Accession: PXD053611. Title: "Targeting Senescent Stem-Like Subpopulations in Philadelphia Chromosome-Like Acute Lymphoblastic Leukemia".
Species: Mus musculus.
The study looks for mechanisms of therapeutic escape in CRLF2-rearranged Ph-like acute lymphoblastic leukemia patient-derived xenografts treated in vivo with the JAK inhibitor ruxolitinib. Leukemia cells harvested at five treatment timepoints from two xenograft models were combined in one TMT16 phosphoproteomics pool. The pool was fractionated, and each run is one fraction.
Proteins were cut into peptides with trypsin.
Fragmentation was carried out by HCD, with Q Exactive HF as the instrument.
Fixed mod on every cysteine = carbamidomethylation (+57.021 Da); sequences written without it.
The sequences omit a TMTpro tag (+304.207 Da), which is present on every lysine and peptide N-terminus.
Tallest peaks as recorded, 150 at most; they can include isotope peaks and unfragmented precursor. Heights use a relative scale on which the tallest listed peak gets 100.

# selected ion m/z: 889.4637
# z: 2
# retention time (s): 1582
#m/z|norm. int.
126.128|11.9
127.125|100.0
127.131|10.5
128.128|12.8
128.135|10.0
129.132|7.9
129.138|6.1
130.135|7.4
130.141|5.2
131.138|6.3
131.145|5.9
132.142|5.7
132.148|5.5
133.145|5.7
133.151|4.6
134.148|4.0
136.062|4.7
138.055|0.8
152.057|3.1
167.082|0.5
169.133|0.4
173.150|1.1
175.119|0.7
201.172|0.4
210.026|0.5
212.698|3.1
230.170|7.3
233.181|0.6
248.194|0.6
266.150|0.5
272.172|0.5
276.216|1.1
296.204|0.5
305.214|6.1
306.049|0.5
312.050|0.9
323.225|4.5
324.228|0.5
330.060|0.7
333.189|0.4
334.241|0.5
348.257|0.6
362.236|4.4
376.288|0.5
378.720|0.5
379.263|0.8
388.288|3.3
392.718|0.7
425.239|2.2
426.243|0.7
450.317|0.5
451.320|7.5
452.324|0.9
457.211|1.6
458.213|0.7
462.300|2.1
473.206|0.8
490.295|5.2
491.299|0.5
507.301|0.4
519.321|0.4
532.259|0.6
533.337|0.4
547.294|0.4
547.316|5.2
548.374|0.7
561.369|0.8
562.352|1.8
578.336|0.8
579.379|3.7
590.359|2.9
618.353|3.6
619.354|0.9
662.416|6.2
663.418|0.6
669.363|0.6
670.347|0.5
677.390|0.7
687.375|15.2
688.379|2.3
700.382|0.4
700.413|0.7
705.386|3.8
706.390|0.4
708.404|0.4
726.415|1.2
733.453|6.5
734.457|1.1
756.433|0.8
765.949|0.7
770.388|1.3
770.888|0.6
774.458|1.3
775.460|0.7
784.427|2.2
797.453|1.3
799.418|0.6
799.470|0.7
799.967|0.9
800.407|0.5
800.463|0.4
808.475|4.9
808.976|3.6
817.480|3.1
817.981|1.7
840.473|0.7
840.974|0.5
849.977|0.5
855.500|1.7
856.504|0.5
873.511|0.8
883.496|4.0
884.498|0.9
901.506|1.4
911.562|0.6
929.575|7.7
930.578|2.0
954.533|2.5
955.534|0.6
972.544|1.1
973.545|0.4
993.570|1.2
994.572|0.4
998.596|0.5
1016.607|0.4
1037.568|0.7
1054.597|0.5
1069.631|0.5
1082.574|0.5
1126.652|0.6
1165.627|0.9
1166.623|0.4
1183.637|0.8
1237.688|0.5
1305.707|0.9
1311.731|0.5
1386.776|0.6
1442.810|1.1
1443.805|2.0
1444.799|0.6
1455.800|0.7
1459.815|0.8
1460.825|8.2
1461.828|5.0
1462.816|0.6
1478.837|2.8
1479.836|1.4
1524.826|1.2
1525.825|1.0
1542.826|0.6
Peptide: GQGAS(ph)PVAM(ox)QK
Match confidence: 99%
Lower-ranked matches: n/a
Molecular formula: C60[13C]14H127N16[15N]4O25PS | Backbone bonds with an ion: 9 of 10 | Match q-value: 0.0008 | Protein match: Vinculin (Vcl, Q64727) | Residues: 342-352 | Observed mass: 1776.913 Da
Annotated peaks: 127.125 [tag reporter] | 687.375 [b5-H3PO4] | 128.128 [tag reporter] | 126.128 [tag reporter] | 127.131 [tag reporter] | 128.135 [tag reporter] | 129.132 [tag reporter] | 929.575 [y6-CH4SO] | 451.320 [y1] | 130.135 [tag reporter] | 733.453 [y4-CH4SO] | 131.138 [tag reporter] | 662.416 [y3-CH4SO] | 305.214 [cleaved tag] | 129.138 [tag reporter] | 131.145 [tag reporter] | 132.142 [tag reporter] | 133.145 [tag reporter] | 132.148 [tag reporter] | 490.295 [b2] | 130.141 [tag reporter] | 547.316 [b3] | 133.151 [tag reporter] | 362.236 [b1] | 134.148 [tag reporter] | 883.496 [b7-H3PO4] | 579.379 [y2] | 618.353 [b4] | 590.359 [a4] | 954.533 [b8-H3PO4] | 688.379 [b5-H3PO4 isotope] | 784.427 [b6-H3PO4] | 462.300 [a2] | 930.578 [y6-CH4SO isotope] | 562.352 [y2-NH3] | 797.453 [y4] | 726.415 [y3] | 993.570 [y6] | 734.457 [y4-CH4SO isotope] | 884.498 [b7-H3PO4 isotope] | 619.354 [b4 isotope] | 452.324 [y1 isotope] | 561.369 [y2-H2O] | 840.473 [precursor-H3PO4++] | 955.534 [b8-H3PO4 isotope] | 663.418 [y3-CH4SO isotope] | 334.241 [a1] | 840.974 [precursor-H3PO4++ isotope] | 491.299 [b2 isotope] | 519.321 [a3] | 994.572 [y6 isotope] | 708.404 [y3-H2O]